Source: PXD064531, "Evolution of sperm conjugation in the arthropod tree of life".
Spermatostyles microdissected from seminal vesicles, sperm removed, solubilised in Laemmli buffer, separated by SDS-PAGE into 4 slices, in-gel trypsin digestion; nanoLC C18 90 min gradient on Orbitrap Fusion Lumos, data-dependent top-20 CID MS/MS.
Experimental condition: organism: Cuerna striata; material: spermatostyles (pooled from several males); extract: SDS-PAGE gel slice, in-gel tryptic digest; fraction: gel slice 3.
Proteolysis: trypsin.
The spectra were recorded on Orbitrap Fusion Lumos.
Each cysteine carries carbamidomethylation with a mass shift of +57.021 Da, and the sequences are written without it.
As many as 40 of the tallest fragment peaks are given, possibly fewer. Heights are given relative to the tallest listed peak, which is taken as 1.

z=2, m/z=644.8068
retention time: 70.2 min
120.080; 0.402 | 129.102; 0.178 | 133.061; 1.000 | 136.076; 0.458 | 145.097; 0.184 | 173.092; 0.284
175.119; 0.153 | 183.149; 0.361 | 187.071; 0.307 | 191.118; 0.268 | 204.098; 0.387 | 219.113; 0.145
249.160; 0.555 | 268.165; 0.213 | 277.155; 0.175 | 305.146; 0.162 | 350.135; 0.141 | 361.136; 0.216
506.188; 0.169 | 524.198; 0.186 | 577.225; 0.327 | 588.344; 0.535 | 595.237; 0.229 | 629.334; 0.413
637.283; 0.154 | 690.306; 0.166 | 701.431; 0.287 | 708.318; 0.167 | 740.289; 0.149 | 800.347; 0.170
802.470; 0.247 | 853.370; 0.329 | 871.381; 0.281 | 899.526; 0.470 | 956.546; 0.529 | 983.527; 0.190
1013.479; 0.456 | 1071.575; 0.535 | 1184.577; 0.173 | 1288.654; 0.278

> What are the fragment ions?
133.06 (y1), 204.10 (y2), 305.15 (y3), 277.16 (b2), 637.28 (b6), 800.35 (b7), 871.38 (b8), 187.07 (y2-NH3), 853.37 (b8-H2O), 249.16 (a2), 350.14 (internal DYA), 361.14 (internal SGTD), 136.08 (Imm-Y)

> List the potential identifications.
1. IYSGTDYAITAN: 99%

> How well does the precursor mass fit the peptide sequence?
The m/z should be 644.8064 in theory, so the error is +0.6 ppm.

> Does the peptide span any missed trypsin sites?
None.